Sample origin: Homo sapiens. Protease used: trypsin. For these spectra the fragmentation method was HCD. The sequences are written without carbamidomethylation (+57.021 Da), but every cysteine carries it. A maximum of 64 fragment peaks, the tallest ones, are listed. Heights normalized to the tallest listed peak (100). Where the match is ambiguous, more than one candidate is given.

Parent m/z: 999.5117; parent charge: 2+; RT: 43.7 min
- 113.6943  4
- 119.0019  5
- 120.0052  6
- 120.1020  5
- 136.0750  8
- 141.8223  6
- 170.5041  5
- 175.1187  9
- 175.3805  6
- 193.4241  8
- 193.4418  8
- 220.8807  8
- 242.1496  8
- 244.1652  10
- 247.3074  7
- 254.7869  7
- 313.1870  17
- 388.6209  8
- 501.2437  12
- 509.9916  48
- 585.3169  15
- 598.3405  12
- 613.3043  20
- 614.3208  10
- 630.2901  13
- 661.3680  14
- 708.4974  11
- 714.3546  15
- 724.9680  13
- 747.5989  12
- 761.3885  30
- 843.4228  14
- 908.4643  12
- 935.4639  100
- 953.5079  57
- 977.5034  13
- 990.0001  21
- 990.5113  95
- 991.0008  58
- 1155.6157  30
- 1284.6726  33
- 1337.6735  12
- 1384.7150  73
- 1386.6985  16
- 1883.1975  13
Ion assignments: 136.0750 = imm(Y); 175.1187 = y1; 242.1496 = b2; 313.1870 = b3; 501.2437 = y3; 585.3169 = a5; 613.3043 = b5; 630.2901 = y4; 714.3546 = b6; 761.3885 = y12++; 953.5079 = y7; 990.0001 = precursor-H2O++; 1155.6157 = y9; 1384.7150 = y11
Putative IDs:
* LQAYHTQTTPLIEYYR via the M+1 peak (confidence 90%)
PTMs: none; Formula: C92H137N23O27; Calculated monoisotopic mass: 1996.0054 Da; Explained intensity: 36%; Taxon: Homo sapiens; Neutral mass: 1997.009 Da (M+1 peak); Order not fixed by the main ion series: L1-Q2, P10-I12